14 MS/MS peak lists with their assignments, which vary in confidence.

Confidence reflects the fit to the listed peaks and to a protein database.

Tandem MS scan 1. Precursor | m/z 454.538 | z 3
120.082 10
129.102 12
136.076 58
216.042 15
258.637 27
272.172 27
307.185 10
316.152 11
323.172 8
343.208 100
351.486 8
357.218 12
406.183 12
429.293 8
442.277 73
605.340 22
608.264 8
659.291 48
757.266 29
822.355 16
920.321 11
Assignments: 272.172 [y2], 343.208 [y3], 442.277 [y4], 605.340 [y5], 757.266 [b6], 920.321 [b7], 659.291 [b6-H3PO4], 822.355 [b7-H3PO4], 120.082 [imm F], 136.076 [imm Y]
Plausible peptides: {"GRNS[Phospho]FDYVAPR": "strong"}
Elemental formula: C56H85N18O20P; Precursor neutral mass: 1360.592 Da

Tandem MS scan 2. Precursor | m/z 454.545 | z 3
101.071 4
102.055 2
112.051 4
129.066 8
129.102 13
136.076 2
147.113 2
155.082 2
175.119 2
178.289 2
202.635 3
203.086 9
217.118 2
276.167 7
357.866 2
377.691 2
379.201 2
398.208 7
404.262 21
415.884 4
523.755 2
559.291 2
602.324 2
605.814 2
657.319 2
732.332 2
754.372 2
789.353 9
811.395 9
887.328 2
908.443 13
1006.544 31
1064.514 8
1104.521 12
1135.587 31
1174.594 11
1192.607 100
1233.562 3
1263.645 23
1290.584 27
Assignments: 147.113 [y1], 404.262 [y3], 202.635 [y3 2+], 1104.521 [y8], 1233.562 [y9], 1290.584 [y10], 129.066 [b2], 129.102 [y1-H2O], 602.324 [y5-H3PO4], 1006.544 [y8-H3PO4], 1135.587 [y9-H3PO4], 1192.607 [y10-H3PO4], 101.071 [a2], 102.055 [imm E]
Plausible peptides: {"AGETRFT[Phospho]DTRK": "moderate", "AGET[Phospho]RFTDTRK": "very weak"}
Precursor neutral mass: 1360.613 Da

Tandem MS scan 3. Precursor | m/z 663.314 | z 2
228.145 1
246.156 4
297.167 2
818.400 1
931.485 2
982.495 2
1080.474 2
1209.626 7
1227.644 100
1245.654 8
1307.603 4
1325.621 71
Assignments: 246.156 [y2], 818.400 [y7], 931.485 [y8], 228.145 [b2], 1080.474 [b9], 297.167 [b3-H3PO4], 982.495 [b9-H3PO4], 1325.621 [prec]
Plausible peptides: {"RAS[Phospho]IQEVSEAR": "strong"}
Elemental formula: C50H89N18O22P; Precursor neutral mass: 1324.613 Da

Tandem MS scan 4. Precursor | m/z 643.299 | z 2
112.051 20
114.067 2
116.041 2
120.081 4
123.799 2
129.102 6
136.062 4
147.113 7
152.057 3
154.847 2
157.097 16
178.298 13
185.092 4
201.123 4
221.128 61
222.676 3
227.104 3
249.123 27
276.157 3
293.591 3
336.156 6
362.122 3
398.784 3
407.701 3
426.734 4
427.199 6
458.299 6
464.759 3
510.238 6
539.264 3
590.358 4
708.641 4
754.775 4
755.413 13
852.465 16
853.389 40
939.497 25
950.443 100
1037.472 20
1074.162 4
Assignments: 147.113 [y1], 458.299 [y4], 853.389 [y7], 427.199 [y7 2+], 950.443 [y8], 1037.472 [y9], 249.123 [b2], 336.156 [b3], 129.102 [y1-H2O], 755.413 [y7-H3PO4], 852.465 [y8-H3PO4], 426.734 [y8-H3PO4 2+], 939.497 [y9-H3PO4], 510.238 [y9-H2O 2+], 221.128 [a2], 157.097 [SP-CO internal], 185.092 [SP internal], 120.081 [imm F]
Plausible peptides: {"TFSPPMS[Phospho]PTLK": "very strong"}
Elemental formula: C55H89N12O19PS; Precursor neutral mass: 1284.583 Da

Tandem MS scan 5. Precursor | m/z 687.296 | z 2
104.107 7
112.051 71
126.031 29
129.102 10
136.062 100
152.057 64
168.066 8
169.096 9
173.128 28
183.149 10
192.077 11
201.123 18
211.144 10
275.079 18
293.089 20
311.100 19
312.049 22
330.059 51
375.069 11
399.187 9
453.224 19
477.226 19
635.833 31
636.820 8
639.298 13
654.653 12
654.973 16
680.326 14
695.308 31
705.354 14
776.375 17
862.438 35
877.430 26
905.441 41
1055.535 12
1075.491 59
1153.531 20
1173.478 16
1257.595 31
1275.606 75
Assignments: 477.226 [y4], 705.354 [y6], 776.375 [y7], 877.430 [y8], 1173.478 [y10], 201.123 [b2], 129.102 [y1-H2O], 1075.491 [y10-H3PO4], 399.187 [b4-H3PO4], 173.128 [a2]
Plausible peptides: {"SLS[Phospho]ETAEVDQSK": "strong"}
Elemental formula: C52H89N14O27P; Precursor neutral mass: 1372.577 Da

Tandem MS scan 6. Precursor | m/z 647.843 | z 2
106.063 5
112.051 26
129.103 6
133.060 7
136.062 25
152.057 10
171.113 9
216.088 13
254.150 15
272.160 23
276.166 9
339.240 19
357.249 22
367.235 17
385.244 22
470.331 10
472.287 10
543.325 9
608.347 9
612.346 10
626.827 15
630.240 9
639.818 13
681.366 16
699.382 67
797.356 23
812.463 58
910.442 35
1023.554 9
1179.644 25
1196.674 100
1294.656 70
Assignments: 276.166 [y2], 472.287 [y4], 543.325 [y5], 797.356 [y7], 910.442 [y8], 171.113 [b2], 272.160 [b3], 385.244 [b4], 612.346 [y6-H3PO4], 699.382 [y7-H3PO4], 812.463 [y8-H3PO4], 254.150 [b3-H2O], 367.235 [b4-H2O], 357.249 [a4]
Plausible peptides: {"IGTIISS[Phospho]APVTR": "strong"}
Elemental formula: C53H96N15O20P; Precursor neutral mass: 1293.671 Da

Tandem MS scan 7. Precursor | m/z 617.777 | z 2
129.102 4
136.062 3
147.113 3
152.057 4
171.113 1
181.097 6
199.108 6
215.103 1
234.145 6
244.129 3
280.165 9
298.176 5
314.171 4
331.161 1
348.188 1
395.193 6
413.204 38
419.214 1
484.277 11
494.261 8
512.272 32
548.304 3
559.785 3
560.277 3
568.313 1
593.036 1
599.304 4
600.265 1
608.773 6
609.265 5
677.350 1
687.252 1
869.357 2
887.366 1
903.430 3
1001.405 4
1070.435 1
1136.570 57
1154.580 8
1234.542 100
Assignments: 147.113 [y1], 234.145 [y2], 348.188 [y3], 548.304 [y5], 677.350 [y6], 687.252 [b5], 887.366 [b7], 1001.405 [b8], 129.102 [y1-H2O], 331.161 [y3-NH3], 869.357 [b7-H2O], 903.430 [b8-H3PO4], 1070.435 [b9-H2O], 608.773 [prec-H2O 2+], 609.265 [prec-NH3 2+], 1234.542 [prec]
Plausible peptides: {"S[Phospho]RSFESLNSK": "moderate", "SRS[Phospho]FESLNSK": "very weak"}
Precursor neutral mass: 1233.539 Da

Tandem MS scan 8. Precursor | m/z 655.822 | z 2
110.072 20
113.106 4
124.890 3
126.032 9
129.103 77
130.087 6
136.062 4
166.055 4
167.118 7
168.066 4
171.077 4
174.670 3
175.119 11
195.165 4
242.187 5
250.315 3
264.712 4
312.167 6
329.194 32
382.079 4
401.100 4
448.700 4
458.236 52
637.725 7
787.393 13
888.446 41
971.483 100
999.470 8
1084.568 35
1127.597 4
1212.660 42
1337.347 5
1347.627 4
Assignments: 175.119 [y1], 329.194 [y3], 458.236 [y4], 787.393 [y7], 888.446 [y8], 242.187 [b2], 312.167 [y3-NH3], 971.483 [y9-H3PO4], 1084.568 [y10-H3PO4]
Plausible peptides: {"KIT[Phospho]TTIDEGPR": "strong"}
Elemental formula: C52H92N15O22P; Precursor neutral mass: 1309.629 Da

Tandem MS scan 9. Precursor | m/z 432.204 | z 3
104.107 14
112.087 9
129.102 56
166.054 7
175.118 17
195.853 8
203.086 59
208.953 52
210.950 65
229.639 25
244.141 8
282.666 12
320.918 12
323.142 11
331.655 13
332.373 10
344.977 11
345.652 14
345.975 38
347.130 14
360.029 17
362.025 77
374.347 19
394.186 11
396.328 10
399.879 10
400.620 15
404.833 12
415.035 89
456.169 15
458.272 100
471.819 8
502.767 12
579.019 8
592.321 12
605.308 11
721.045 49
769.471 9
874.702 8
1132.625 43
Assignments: 175.118 [y1], 458.272 [y4], 229.639 [y4 2+], 605.308 [y5], 345.652 [b6 2+], 244.141 [y2-H2O], 592.321 [b6-H3PO4], 112.087 [imm R-NH3]
Plausible peptides: {"KISGS[Phospho]HM[Oxidation]PVSR": "weak", "KIS[Phospho]GSHM[Oxidation]PVSR": "weak"}
Precursor neutral mass: 1293.590 Da

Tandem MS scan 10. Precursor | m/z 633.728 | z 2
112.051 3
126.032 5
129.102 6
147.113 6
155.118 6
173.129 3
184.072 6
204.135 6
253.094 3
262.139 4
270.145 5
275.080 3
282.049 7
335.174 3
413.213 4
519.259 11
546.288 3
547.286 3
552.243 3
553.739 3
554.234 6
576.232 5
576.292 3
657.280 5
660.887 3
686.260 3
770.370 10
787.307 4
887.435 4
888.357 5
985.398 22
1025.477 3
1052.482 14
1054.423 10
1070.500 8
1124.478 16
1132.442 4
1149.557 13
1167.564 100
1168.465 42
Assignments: 147.113 [y1], 204.135 [y2], 335.174 [y3], 519.259 [y5], 686.260 [y6], 787.307 [y7], 888.357 [y8], 985.398 [y9], 282.049 [b2], 129.102 [y1-H2O], 887.435 [y9-H3PO4], 1054.423 [y10-H3PO4], 184.072 [b2-H3PO4]
Plausible peptides: {"NS[Phospho]PTTS[Phospho]PSMGK": "very strong"}
Elemental formula: C44H77N13O24P2S; Precursor neutral mass: 1265.441 Da

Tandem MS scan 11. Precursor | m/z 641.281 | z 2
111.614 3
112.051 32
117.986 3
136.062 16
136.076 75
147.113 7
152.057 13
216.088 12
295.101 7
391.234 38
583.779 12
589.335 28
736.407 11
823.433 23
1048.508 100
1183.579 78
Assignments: 147.113 [y1], 391.234 [y3], 589.335 [y5], 736.407 [y6], 823.433 [y7], 136.076 [imm Y]
Plausible peptides: {"YS[Phospho]QSFPTPFK": "strong", "Y[Phospho]SQSFPTPFK": "very weak"}
Elemental formula: C58H81N12O19P; Precursor neutral mass: 1280.547 Da

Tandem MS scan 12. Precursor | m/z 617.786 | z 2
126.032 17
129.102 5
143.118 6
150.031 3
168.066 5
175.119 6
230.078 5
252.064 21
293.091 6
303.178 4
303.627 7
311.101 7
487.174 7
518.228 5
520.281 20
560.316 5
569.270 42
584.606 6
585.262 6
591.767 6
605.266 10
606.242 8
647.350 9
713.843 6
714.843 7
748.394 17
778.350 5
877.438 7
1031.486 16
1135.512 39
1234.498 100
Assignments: 175.119 [y1], 303.178 [y2], 560.316 [y5], 647.350 [y6], 748.394 [y7], 877.438 [y8], 230.078 [b2], 487.174 [b4]
Plausible peptides: {"DNQETSGSIQR": "strong"}
Elemental formula: C47H79N17O22; Precursor neutral mass: 1233.557 Da

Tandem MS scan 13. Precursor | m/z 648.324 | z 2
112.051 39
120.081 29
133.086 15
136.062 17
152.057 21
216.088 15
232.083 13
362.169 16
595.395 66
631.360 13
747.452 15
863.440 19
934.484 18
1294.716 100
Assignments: 595.395 [y5], 863.440 [y7], 934.484 [y8], 362.169 [b3], 120.081 [imm F]
Plausible peptides: {"VDFAST[Phospho]PPLLR": "weak", "VDFAS[Phospho]TPPLLR": "weak"}
Precursor neutral mass: 1294.633 Da

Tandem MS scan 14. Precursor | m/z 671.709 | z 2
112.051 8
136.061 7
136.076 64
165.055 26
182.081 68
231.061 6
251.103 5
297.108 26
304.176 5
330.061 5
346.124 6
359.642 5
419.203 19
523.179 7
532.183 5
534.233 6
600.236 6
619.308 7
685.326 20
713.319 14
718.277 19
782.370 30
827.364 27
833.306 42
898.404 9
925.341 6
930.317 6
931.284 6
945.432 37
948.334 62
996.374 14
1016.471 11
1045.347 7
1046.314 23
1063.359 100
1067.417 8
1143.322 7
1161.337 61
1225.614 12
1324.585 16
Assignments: 182.081 [y1], 297.108 [y2], 304.176 [b2], 419.203 [b3], 534.233 [b4], 931.284 [b7], 1046.314 [b8], 1161.337 [b9], 718.277 [b6-H3PO4], 359.642 [b6-H3PO4 2+], 833.306 [b7-H3PO4], 948.334 [b8-H3PO4], 1063.359 [b9-H3PO4], 1143.322 [b9-H2O], 532.183 [b9-H3PO4 2+], 231.061 [DD internal], 136.076 [imm Y]
Plausible peptides: {"RFDDS[Phospho]DDDDY": "very strong"}
Elemental formula: C51H68N13O28P; Precursor neutral mass: 1341.403 Da

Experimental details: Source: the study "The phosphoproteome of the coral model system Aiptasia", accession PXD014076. The sample was prepared from Exaiptasia diaphana. Digestion: trypsin. Note that fragments of known charge are reported as if singly charged.